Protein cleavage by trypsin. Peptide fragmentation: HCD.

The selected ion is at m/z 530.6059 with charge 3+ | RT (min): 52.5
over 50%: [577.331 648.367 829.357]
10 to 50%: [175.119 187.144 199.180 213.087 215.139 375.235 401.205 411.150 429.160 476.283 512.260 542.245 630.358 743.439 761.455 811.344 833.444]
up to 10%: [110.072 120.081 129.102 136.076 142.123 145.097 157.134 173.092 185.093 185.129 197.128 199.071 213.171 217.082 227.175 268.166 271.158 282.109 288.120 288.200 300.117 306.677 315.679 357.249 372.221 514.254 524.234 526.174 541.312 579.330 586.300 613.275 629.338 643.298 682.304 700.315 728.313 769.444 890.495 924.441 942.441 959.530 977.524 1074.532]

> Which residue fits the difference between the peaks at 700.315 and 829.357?
The observed gap, 129.042, agrees with the residue mass of glutamate (E), 129.043.

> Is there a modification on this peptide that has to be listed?
Nope.

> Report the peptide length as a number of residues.
15 residues in total.

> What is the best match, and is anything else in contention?
LTADPDSEIATTSLR - 0.99

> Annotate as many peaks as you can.
175.119 y1 +R, 288.200 y2 +L, 375.235 y3 +S, 476.283 y4 +T, 577.331 y5 +T, 648.367 y6 +A, 761.455 y7 +I, 890.495 y8 +E, 977.524 y9 +S, 215.139 b2 +LT, 401.205 b4 +AD, 700.315 b7 +PDS, 829.357 b8 +E, 942.441 b9 +I, 630.358 y6-H2O, 315.679 y6-H2O++, 743.439 y7-H2O, 372.221 y7-H2O++, 1074.532 y10-H2O, 586.300 y11-H2O++, 197.128 b2-H2O, 268.166 b3-H2O, 682.304 b7-H2O, 811.344 b8-H2O, 187.144 a2, 145.097 int(TA-CO), 157.134 int(IA-CO), 173.092 int(TA), 185.093 int(DP-CO), 185.129 int(IA), 199.071 int(SE-H2O), 213.087 int(DP), 217.082 int(SE), 282.109 int(PDS-H2O), 288.120 int(TAD), 300.117 int(PDS), 429.160 int(PDSE), 542.245 int(PDSEI)

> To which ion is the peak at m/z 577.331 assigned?
You are looking at y5 at m/z 577.331, which corresponds to the last 5 residues (TTSLR), charge 1+.

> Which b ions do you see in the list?
b2, b4, b7, b8 and b9.

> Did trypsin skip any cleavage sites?
No missed sites.